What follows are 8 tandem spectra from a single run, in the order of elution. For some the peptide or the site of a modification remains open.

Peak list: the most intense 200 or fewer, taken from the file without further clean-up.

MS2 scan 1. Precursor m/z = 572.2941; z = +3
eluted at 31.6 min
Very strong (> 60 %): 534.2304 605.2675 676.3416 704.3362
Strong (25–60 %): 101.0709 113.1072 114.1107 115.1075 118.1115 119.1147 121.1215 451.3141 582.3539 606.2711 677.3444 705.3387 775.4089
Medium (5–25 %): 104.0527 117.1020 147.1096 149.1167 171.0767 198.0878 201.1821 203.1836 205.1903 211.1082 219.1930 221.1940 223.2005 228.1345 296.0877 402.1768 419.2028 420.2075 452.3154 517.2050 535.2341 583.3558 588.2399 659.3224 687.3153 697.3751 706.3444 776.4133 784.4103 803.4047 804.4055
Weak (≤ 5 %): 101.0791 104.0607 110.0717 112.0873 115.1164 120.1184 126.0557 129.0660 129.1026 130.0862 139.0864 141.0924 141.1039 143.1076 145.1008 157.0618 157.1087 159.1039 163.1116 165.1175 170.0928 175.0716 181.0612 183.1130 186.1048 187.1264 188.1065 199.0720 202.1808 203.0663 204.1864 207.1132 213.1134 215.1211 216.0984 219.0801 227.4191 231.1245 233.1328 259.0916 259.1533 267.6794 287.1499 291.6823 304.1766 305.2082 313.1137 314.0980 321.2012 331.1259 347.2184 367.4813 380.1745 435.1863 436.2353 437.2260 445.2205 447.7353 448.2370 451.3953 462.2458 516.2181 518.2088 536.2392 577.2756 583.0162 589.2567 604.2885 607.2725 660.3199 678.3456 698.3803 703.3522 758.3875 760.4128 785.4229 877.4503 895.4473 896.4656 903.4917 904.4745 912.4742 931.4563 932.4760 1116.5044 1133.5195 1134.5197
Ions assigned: immonium Q (101.0709), immonium M (104.0527), immonium R-NH3 (112.0873), reporter ion (113.1072), reporter ion (114.1107), reporter ion (115.1075), reporter ion (115.1164), reporter ion (117.1020), reporter ion (118.1115), reporter ion (119.1147), reporter ion (120.1184), reporter ion (121.1215), internal SD-CO (175.0716), internal QS-H2O (198.0878), internal SD (203.0663), internal QS (216.0984), internal VQ (228.1345), b2-NH3 (287.1499), y2++ (291.6823), b2 (304.1766), internal QSD-H2O (313.1137), internal QSD (331.1259), b3-NH3 (402.1768), b3 (419.2028), b3 M+1 (420.2075), y5-H2O++ (447.7353), y5-H2O++ M+1 (448.2370), y1 (451.3141), y1 M+1 (452.3154), b4-H2O (516.2181), b4-NH3 (517.2050), b4-NH3 M+1 (518.2088), b4 (534.2304), b4 M+1 (535.2341), b4 M+2 (536.2392), a5 (577.2756), y2 (582.3539), y2 M+1 (583.3558), b5-NH3 (588.2399), b5 (605.2675), b5 M+1 (606.2711), b5 M+2 (607.2725), a6 (676.3416), a6 M+1 (677.3444), a6 M+2 (678.3456), b6-NH3 (687.3153), y3 (697.3751), y3 M+1 (698.3803), b6 (704.3362), b6 M+1 (705.3387), b6 M+2 (706.3444), a7 (775.4089), a7 M+1 (776.4133), y4 (784.4103), b7 (803.4047), b7 M+1 (804.4055), y5-NH3 (895.4473), y5 (912.4742), b8 (931.4563), b10-NH3 (1116.5044), b10 (1133.5195), b10 M+1 (1134.5197)
ID: RFDDAVVQSDMK[iTRAQ8plex]
Estimated confidence: almost certain, 99%
Precursor mass error: -3.4 ppm
Intensity explained: 79%
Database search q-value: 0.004

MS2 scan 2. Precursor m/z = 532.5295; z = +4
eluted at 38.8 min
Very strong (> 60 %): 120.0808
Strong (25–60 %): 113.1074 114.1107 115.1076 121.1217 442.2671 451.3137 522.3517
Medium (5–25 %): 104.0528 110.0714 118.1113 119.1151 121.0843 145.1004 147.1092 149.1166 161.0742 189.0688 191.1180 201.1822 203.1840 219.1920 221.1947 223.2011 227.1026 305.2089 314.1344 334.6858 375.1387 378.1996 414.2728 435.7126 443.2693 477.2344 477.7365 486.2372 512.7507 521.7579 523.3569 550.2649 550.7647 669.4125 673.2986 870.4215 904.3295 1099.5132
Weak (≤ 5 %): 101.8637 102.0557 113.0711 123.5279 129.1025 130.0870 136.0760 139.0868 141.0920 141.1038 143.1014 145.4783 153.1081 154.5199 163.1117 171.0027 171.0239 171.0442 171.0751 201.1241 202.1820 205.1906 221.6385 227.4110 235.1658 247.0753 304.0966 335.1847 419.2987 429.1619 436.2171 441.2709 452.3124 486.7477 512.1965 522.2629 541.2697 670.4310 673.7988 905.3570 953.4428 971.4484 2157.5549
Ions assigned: immonium E (102.0557), immonium M (104.0528), immonium H (110.0714), reporter ion (113.1074), reporter ion (114.1107), reporter ion (115.1076), reporter ion (118.1113), reporter ion (119.1151), reporter ion (121.1217), internal GM-CO (161.0742), internal GM (189.0688), b1++ (221.6385), internal PE (227.1026), tag ion (305.2089), internal PES (314.1344), b3++ (334.6858), b3++ M+1 (335.1847), b4++ (378.1996), a1 (414.2728), b5++ (435.7126), b5++ M+1 (436.2171), b1 (442.2671), b1 M+1 (443.2693), y1 (451.3137), b6-H2O++ (477.2344), b6-H2O++ M+1 (477.7365), b6++ (486.2372), b7-H2O++ (512.7507), b7++ (521.7579), b7++ M+1 (522.2629), y2 (522.3517), y2 M+1 (523.3569), b8++ (550.2649), b8++ M+1 (550.7647), y3 (669.4125), b10++ (673.2986), b10++ M+1 (673.7988), b5 (870.4215), b6-H2O (953.4428), b8 (1099.5132)
ID: [iTRAQ8plex]-HPESN[Deamidated]TAGMDIFAK[iTRAQ8plex]
Estimated confidence: almost certain, 99%
Precursor mass error: -1.8 ppm
Intensity explained: 62%
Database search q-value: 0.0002
From protein: Chloride intracellular channel protein (CLIC4, A0A452E998)

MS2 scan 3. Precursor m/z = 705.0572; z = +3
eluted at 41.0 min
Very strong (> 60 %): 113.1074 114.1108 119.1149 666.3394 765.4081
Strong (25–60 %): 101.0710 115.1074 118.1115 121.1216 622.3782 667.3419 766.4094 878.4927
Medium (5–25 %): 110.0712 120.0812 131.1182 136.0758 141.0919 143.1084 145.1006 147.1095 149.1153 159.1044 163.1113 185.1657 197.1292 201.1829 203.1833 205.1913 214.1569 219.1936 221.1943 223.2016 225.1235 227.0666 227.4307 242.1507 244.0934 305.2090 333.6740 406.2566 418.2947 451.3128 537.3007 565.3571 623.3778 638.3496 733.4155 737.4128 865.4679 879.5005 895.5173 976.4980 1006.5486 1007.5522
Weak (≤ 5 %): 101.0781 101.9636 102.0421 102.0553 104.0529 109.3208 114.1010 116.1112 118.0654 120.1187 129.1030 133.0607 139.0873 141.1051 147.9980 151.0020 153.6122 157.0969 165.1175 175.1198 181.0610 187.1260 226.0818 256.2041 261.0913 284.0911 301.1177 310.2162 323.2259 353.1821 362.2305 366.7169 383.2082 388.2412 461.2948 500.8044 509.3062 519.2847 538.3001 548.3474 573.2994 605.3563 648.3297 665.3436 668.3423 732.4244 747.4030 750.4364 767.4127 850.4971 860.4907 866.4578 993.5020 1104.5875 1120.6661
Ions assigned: immonium Q (101.0710), immonium E (102.0553), immonium M (104.0529), reporter ion (113.1074), reporter ion (114.1108), reporter ion (115.1074), reporter ion (116.1112), reporter ion (118.1115), reporter ion (119.1149), reporter ion (120.1187), reporter ion (121.1216), internal LQ (242.1507), internal QD (244.0934), internal ME (261.0913), tag ion (305.2090), b1 (406.2566), y1 (451.3128), a2 (509.3062), b2-H2O (519.2847), b2 (537.3007), b2 M+1 (538.3001), y2 (565.3571), y3-NH3 (605.3563), y3 (622.3782), y3 M+1 (623.3778), a3 (638.3496), b3-H2O (648.3297), b3 (666.3394), b3 M+1 (667.3419), b3 M+2 (668.3423), y4-H2O (732.4244), y4-NH3 (733.4155), a4 (737.4128), b4-H2O (747.4030), y4 (750.4364), b4 (765.4081), b4 M+1 (766.4094), b4 M+2 (767.4127), a5 (850.4971), y5 (865.4679), b5 (878.4927), b5 M+1 (879.5005), y6-NH3 (976.4980), b6 (1006.5486), b6 M+1 (1007.5522)
ID: [iTRAQ8plex]-TMEVLQLQDQGNK[iTRAQ8plex] selected as M+1
Estimated confidence: almost certain, 99%
Intensity explained: 71%
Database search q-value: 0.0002
From protein: Large ribosomal subunit protein mL48 (MRPL48, A0A452EIV4)

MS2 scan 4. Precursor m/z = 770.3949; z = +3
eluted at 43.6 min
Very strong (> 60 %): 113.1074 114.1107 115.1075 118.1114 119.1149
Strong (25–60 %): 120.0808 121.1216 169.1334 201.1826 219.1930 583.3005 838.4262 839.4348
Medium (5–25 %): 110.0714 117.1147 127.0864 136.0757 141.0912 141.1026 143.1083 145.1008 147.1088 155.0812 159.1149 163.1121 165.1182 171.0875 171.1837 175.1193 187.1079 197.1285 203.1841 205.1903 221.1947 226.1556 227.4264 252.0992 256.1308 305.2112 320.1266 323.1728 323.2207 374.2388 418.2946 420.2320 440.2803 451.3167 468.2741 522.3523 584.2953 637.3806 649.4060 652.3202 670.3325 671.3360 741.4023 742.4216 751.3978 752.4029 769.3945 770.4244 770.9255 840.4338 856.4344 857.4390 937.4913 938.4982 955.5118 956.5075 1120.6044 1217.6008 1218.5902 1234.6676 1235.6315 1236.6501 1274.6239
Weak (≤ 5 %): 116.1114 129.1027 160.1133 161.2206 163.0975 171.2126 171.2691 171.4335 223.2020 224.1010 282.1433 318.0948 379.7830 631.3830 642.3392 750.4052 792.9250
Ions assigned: reporter ion (113.1074), reporter ion (114.1107), reporter ion (115.1075), reporter ion (116.1114), reporter ion (117.1147), reporter ion (118.1114), reporter ion (119.1149), reporter ion (121.1216), immonium Y (136.0757), tag ion (305.2112), internal SDD (318.0948), a1 (440.2803), y1 (451.3167), b1 (468.2741), y2 (522.3523), b2 (583.3005), y3 (637.3806), a3 (642.3392), b3-H2O (652.3202), b3 (670.3325), b3 M+1 (671.3360), b4-H2O (751.3978), y4 (752.4029), b5-H2O (838.4262), b5-H2O M+1 (839.4348), b5-H2O M+2 (840.4338), b5 (856.4344), b5 M+1 (857.4390), b6-H2O (937.4913), b6-H2O M+1 (938.4982), b6 (955.5118), b6 M+1 (956.5075), b8 (1217.6008), b9 (1274.6239)
ID: [iTRAQ8plex]-YDSVSVFN[Deamidated]GPVSDDAK[iTRAQ8plex]
Estimated confidence: highly likely, 90%
Precursor mass error: -2.4 ppm
Intensity explained: 58%
From protein: Procollagen C-endopeptidase enhancer (PCOLCE, A0A8C2Y0C4)

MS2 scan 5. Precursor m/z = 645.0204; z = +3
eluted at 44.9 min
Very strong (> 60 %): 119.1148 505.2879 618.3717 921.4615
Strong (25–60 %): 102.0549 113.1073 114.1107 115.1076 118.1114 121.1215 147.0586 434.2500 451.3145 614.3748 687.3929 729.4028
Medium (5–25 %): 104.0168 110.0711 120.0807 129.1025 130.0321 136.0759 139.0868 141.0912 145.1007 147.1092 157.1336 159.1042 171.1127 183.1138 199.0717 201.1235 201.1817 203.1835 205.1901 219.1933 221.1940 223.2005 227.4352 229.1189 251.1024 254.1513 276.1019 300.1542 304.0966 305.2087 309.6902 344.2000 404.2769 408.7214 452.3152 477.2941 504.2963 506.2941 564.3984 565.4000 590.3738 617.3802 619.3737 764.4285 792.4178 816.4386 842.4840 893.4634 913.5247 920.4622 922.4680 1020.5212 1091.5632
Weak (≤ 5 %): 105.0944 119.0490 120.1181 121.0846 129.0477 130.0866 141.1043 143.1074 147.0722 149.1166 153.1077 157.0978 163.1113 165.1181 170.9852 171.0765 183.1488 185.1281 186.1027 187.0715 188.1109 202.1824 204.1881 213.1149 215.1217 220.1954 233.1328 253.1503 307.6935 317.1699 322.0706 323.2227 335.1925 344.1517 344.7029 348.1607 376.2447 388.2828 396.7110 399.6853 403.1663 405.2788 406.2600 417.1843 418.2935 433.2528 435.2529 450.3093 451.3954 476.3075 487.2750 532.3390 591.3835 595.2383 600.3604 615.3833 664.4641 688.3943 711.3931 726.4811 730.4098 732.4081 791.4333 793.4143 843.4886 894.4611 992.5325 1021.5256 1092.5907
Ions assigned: immonium E (102.0549), reporter ion (113.1073), reporter ion (114.1107), reporter ion (115.1076), reporter ion (118.1114), reporter ion (119.1148), reporter ion (120.1181), reporter ion (121.1215), immonium Y (136.0759), internal AI-CO (157.1336), internal VA (171.1127), internal AI (185.1281), internal EV-CO (201.1235), internal EV (229.1189), internal EVA (300.1542), internal C[Propionamide]E (304.0966), tag ion (305.2087), y2++ (307.6935), a1 (406.2600), b1 (434.2500), b1 M+1 (435.2529), y1 (451.3145), y1 M+1 (452.3152), a2 (477.2941), b2-H2O (487.2750), b2 (505.2879), b2 M+1 (506.2941), a3 (590.3738), b3-H2O (600.3604), y2 (614.3748), y2 M+1 (615.3833), b3 (618.3717), b3 M+1 (619.3737), y3-H2O (711.3931), y3 (729.4028), y3 M+1 (730.4098), b4 (792.4178), b4 M+1 (793.4143), y4 (842.4840), y4 M+1 (843.4886), a5 (893.4634), a5 M+1 (894.4611), y5 (913.5247), b5 (921.4615), b5 M+1 (922.4680), a6 (992.5325), b6 (1020.5212), b6 M+1 (1021.5256), b7 (1091.5632)
ID: [iTRAQ8plex]-EAIC[Propionamide]EVALDYK[iTRAQ8plex]
Estimated confidence: highly likely, 90%
Precursor mass error: -4.9 ppm
Intensity explained: 64%
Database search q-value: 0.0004
From protein: Spectrin beta chain (SPTBN1, A0A8C2XT25)

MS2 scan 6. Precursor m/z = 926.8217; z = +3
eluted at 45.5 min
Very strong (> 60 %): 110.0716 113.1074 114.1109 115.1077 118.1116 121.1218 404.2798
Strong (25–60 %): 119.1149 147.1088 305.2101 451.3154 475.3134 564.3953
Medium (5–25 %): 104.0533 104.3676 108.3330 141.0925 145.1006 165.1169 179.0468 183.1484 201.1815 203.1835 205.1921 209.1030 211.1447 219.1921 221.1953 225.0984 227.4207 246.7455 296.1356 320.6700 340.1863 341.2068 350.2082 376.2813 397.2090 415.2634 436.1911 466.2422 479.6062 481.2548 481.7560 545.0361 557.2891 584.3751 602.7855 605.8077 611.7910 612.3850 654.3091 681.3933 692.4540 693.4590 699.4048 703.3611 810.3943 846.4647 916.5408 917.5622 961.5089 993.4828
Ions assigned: immonium M (104.0533), immonium H (110.0716), reporter ion (113.1074), reporter ion (114.1109), reporter ion (115.1077), reporter ion (118.1116), reporter ion (119.1149), reporter ion (121.1218), internal PI-CO (183.1484), internal AH (209.1030), internal PI (211.1447), internal HS (225.0984), internal AHS (296.1356), tag ion (305.2101), internal PIE (340.1863), b4-H2O++ (341.2068), b4++ (350.2082), a1 (376.2813), internal PIEG (397.2090), b1 (404.2798), y4++ (415.2634), y1 (451.3154), b2 (475.3134), b6++ (481.2548), b6++ M+1 (481.7560), y2 (564.3953), a3 (584.3751), b8-H2O++ (602.7855), b8++ (611.7910), b3 (612.3850), b4-H2O (681.3933), y3 (692.4540), y3 M+1 (693.4590), b4 (699.4048), b5 (846.4647), y5 (916.5408), b6 (961.5089)
ID: [iTRAQ8plex]-VAHSFN[Deamidated]C[Carbamidomethyl]TPIEGMLSHQLK[iTRAQ8plex]
Estimated confidence: highly likely, 90%
Precursor mass error: -0.8 ppm
Intensity explained: 77%

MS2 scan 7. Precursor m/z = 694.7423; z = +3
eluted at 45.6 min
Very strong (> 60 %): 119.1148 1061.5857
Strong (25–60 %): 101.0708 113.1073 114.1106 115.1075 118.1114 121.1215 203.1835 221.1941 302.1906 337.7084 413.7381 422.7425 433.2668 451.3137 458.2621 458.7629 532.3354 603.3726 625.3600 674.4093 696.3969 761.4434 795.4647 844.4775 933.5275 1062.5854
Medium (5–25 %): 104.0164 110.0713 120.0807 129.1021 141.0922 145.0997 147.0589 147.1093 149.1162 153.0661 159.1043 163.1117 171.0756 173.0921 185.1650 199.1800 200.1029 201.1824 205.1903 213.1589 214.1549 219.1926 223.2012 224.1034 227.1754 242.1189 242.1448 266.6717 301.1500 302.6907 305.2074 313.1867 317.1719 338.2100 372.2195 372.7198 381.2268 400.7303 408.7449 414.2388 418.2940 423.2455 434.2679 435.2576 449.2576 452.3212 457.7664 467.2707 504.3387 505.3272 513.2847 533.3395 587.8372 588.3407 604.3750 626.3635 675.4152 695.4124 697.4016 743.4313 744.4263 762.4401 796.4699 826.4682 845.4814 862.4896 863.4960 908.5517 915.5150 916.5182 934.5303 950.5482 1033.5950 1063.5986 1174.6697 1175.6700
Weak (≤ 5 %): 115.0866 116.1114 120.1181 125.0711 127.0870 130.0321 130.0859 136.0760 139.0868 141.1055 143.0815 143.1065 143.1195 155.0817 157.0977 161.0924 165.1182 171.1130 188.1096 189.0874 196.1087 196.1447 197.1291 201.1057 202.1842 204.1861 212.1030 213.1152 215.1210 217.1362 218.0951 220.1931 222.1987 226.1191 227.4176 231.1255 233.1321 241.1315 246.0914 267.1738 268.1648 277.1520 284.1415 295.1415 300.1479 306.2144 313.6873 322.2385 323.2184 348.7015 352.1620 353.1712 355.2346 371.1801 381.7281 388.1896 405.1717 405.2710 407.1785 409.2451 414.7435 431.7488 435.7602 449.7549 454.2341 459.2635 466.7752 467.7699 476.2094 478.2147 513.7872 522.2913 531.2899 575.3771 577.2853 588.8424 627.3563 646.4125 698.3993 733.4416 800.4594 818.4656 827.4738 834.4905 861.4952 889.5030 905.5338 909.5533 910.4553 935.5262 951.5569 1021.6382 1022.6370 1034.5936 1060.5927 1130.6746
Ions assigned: immonium Q (101.0708), reporter ion (113.1073), reporter ion (114.1106), internal AA-CO (115.0866), reporter ion (115.1075), reporter ion (116.1114), reporter ion (118.1114), reporter ion (119.1148), reporter ion (120.1181), reporter ion (121.1215), internal AA (143.0815), internal TA-H2O (155.0817), internal ST-CO (161.0924), internal ST-H2O (171.0756), internal VA (171.1130), internal TA (173.0921), internal LV-CO (185.1650), internal ST (189.0874), internal LL-CO (199.1800), internal AQ (200.1029), internal AQ M+1 (201.1057), internal LV (213.1589), internal AC[Propionamide]-CO (218.0951), internal LL (227.1754), internal AC[Propionamide] (246.0914), internal TAQ (301.1500), y2++ (313.1867), y2++ M+1 (313.6873), y3++ (348.7015), internal QLL (355.2346), a1 (405.2710), b1 (433.2668), b1 M+1 (434.2679), y1 (451.3137), y1 M+1 (452.3212), a2 (504.3387), b2 (532.3354), b2 M+1 (533.3395), a3 (575.3771), b3 (603.3726), b3 M+1 (604.3750), y2 (625.3600), y2 M+1 (626.3635), a4 (646.4125), b4 (674.4093), b4 M+1 (675.4152), y3 (696.3969), y3 M+1 (697.4016), y3 M+2 (698.3993), a5 (733.4416), b5-H2O (743.4313), b5 (761.4434), b5 M+1 (762.4401), y4 (795.4647), y4 M+1 (796.4699), a6 (834.4905), b6-H2O (844.4775), b6-H2O M+1 (845.4814), b6 (862.4896), b6 M+1 (863.4960), a7 (905.5338), y5 (908.5517), y5 M+1 (909.5533), b7-H2O (915.5150), b7-H2O M+1 (916.5182), b7 (933.5275), b7 M+1 (934.5303), b7 M+2 (935.5262), y6 (1021.6382), y6 M+1 (1022.6370), b8 (1061.5857), b8 M+1 (1062.5854), b9 (1174.6697), b9 M+1 (1175.6700)
ID: [iTRAQ8plex]-QVAASTAQLLVAC[Propionamide]K[iTRAQ8plex]
Estimated confidence: more likely than not, 75%

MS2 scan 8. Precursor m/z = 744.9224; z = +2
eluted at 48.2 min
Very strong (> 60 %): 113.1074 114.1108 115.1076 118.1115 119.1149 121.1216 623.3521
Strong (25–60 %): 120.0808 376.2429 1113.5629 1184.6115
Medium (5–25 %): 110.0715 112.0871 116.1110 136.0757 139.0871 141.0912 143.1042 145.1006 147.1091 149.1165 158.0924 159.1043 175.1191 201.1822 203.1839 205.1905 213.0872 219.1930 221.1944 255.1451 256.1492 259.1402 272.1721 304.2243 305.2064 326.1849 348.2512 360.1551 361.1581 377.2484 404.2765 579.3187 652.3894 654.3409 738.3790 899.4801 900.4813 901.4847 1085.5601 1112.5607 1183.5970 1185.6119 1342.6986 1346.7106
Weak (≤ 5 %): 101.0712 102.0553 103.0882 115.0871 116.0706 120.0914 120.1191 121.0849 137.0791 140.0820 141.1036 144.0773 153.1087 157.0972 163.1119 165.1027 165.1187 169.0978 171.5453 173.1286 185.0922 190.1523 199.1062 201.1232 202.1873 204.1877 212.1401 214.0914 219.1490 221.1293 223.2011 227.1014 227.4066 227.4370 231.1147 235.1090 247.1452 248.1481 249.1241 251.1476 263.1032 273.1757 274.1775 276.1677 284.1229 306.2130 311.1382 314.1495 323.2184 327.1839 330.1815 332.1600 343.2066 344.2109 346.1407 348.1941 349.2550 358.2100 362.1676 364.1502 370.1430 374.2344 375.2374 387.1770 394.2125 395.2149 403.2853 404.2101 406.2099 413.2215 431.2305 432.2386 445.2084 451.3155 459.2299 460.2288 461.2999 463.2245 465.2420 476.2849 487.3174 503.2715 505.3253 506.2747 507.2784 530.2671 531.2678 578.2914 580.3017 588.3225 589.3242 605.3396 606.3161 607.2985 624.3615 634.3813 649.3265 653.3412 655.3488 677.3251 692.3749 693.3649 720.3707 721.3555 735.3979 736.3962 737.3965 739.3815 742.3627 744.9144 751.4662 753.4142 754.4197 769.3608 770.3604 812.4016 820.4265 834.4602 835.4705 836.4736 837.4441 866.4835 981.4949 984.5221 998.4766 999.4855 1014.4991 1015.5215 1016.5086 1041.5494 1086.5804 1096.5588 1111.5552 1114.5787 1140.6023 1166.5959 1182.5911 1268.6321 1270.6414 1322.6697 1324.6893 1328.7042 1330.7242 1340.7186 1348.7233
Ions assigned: immonium R-NH3 (112.0871), reporter ion (113.1074), reporter ion (114.1108), reporter ion (115.1076), reporter ion (116.1110), reporter ion (118.1115), reporter ion (119.1149), reporter ion (120.1191), reporter ion (121.1216), y1-NH3 (158.0924), y1 (175.1191), y2-NH3 (259.1402), y2 (276.1677), internal TFV-H2O (330.1815), internal N[Deamidated]FT-H2O (346.1407), internal TFV (348.1941), y3-NH3 (358.2100), internal N[Deamidated]FT (364.1502), y3 (375.2374), b1 (404.2765), y4 (476.2849), b2-H2O (487.3174), b2 (505.3253), y5-H2O (605.3396), y5-NH3 (606.3161), y5 (623.3521), b3-H2O (634.3813), b3 (652.3894), y6-H2O (720.3707), y6-NH3 (721.3555), parent-NH3++ (736.3962), y6 (738.3790), y6 M+1 (739.3815), b4 (751.4662), y7-NH3 (820.4265), y7 (837.4441), b5 (866.4835), y8 (984.5221), y9 (1085.5601)
ID: [iTRAQ8plex]-VTFVN[Deamidated]FTVTR
Estimated confidence: almost certain, 99%
Precursor mass error: +0.8 ppm
Intensity explained: 49%
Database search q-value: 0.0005

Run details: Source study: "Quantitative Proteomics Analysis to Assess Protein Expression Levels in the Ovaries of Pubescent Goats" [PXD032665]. The sample was taken from Capra hircus. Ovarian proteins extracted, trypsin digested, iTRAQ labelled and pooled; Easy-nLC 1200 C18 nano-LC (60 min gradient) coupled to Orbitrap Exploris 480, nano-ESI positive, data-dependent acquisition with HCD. The sample: strain: Anhui white goat; material: ovary; itraq mix: prepubertal and pubertal ovaries. The protease here was trypsin.